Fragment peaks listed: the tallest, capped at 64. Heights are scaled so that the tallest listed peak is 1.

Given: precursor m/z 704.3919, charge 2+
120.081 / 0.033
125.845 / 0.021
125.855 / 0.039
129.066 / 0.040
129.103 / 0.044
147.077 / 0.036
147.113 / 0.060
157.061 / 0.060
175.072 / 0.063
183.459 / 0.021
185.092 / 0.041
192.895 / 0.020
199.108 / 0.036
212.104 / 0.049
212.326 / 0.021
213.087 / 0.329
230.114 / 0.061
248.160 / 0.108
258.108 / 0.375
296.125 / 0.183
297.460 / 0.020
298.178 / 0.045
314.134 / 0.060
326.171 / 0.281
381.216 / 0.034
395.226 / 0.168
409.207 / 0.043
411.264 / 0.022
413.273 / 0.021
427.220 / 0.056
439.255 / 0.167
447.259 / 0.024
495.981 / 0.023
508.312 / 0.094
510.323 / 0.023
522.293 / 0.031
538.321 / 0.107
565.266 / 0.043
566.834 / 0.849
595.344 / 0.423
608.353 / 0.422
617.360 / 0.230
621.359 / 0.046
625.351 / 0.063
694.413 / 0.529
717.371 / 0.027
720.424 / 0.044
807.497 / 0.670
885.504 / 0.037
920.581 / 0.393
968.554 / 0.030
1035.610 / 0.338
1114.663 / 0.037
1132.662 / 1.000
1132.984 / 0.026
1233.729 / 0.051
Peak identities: 120.081 [immonium F] | 129.103 [y1-H2O] | 147.077 [a2] | 147.113 [y1] | 157.061 [b2-H2O] | 175.072 [b2] | 185.092 [int. PD-CO] | 199.108 [int. TP] | 213.087 [int. PD] | 248.160 [y2] | 258.108 [b3-H2O] | 296.125 [int. TPD-H2O] | 314.134 [int. TPD] | 326.171 [int. PDI] | 395.226 [y3] | 413.273 [int. ILVS] | 427.220 [int. TPDI] | 439.255 [int. PDIL] | 447.259 [int. VSIF] | 508.312 [y4] | 538.321 [int. PDILV] | 566.834 [y10++] | 595.344 [y5] | 608.353 [y11-H2O++] | 617.360 [y11++] | 625.351 [int. PDILVS] | 694.413 [y6] | 807.497 [y7] | 920.581 [y8] | 1035.610 [y9] | 1132.662 [y10]
Proposed sequence: SSTPDILVSIFTK (prob. 99%)
Formula: C64H106N14O21 | Calculated monoisotopic mass: 1406.7657 Da | Error: +2.5 ppm | Matched intensity: 89% | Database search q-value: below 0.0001 | Organism: Cellulophaga lytica | Neutral mass: 1406.769 Da | Order not fixed by the main ion series: none

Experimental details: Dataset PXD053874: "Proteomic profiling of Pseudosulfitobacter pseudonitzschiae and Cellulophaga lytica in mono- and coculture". Species in the dataset: Cellulophaga lytica and Pseudosulfitobacter pseudonitzschiae. Sample details: material: cells from agar colonies; medium: RMAR agar (1.2% agar). Protease: trypsin. These are HCD spectra acquired on Orbitrap Exploris 480.